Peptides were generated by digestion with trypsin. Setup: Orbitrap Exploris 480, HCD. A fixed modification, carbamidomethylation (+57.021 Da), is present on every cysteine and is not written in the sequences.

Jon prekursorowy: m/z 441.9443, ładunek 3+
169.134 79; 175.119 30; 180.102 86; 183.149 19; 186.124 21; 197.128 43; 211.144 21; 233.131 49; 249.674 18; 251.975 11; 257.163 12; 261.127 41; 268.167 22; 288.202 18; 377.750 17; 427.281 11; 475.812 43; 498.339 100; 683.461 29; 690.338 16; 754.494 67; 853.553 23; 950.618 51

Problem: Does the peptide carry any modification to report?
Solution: Reportable modification: yes; oxidation on M2.

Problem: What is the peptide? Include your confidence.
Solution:
* IM[+15.9949]LPVAGKPLLR [0.99]

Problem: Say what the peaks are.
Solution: 498.339 is y(4) | 754.494 is y(7) | 950.618 is y(9) | 233.131 is a(2) | 475.812 is y(9)^2+ | 197.128 is b(2)-CH4SO | 261.127 is b(2) | 175.119 is y(1) | 683.461 is y(6) | 853.553 is y(8) | 268.167 is PVA internal | 211.144 is LP internal | 186.124 is GK internal | 183.149 is LP-CO internal | 288.202 is y(2) | 249.674 is y(4)^2+ | 377.750 is y(7)^2+ | 257.163 is AGK internal | 427.281 is y(8)^2+

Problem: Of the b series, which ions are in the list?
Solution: b2.

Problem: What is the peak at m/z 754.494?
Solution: That's y(7) at m/z 754.494, in other words the last 7 residues (AGKPLLR), charge 1+.

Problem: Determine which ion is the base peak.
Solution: The peak at m/z 498.339 is assigned to y(4), which represents the last 4 residues (PLLR), charge 1+.

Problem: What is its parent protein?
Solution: phosphoenolpyruvate mutase (pepM, Q1LMD9), residues 328 to 339.